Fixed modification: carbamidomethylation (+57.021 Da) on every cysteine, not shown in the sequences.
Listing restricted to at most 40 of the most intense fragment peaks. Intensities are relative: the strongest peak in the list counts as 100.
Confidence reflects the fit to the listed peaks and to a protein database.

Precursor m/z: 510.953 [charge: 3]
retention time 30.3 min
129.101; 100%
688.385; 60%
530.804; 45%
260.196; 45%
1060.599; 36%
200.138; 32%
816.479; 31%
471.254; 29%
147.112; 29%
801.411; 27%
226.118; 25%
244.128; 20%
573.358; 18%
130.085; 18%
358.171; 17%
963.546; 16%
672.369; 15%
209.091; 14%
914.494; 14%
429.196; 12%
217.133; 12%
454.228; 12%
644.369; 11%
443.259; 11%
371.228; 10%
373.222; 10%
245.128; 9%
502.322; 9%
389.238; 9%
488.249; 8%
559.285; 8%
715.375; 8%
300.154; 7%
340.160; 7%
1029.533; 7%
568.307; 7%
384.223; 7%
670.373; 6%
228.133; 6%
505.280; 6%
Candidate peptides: {"DKNIPFKDAIELK": "confident, 99%"}
Mods: none
Elemental formula: C70H115N17O21
Monoisotopic mass: 1529.8453 Da
Explained intensity: 92%
From protein: Valine--tRNA ligase (valS, A5FHM0)
Residues: 747-759
Precursor neutral mass: 1529.837 Da
Fragment matches: {"129.101": "y_1-18", "130.085": "y_1-17", "147.112": "y_1", "200.138": "int. NI-28", "217.133": "int. PF-28", "226.118": "b_2-18", "228.133": "int. NI", "244.128": "b_2", "245.128": "int. PF", "260.196": "y_2", "300.154": "int. DAI", "340.160": "b_3-18", "358.171": "b_3", "371.228": "y_3-18", "373.222": "int. PFK", "389.238": "y_3", "429.196": "int. DAIE", "443.259": "a_4", "454.228": "b_4-17", "471.254": "b_4", "488.249": "int. PFKD", "502.322": "y_4", "505.280": "parent-17^3", "530.804": "y_9^2", "559.285": "int. PFKDA", "568.307": "b_5", "573.358": "y_5", "644.369": "y_11^2", "670.373": "y_6-18", "672.369": "int. PFKDAI", "688.385": "y_6", "715.375": "b_6", "816.479": "y_7", "963.546": "y_8", "1029.533": "b_9", "1060.599": "y_9"}

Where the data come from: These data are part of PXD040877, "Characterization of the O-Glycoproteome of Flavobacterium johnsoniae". Taxonomy: Flavobacterium johnsoniae UW101. The sample: strain: UW101; material: soluble fraction; extract: SDS-PAGE gel bands, trypsin digest. Enzyme: trypsin. Spectra from Orbitrap Fusion Lumos.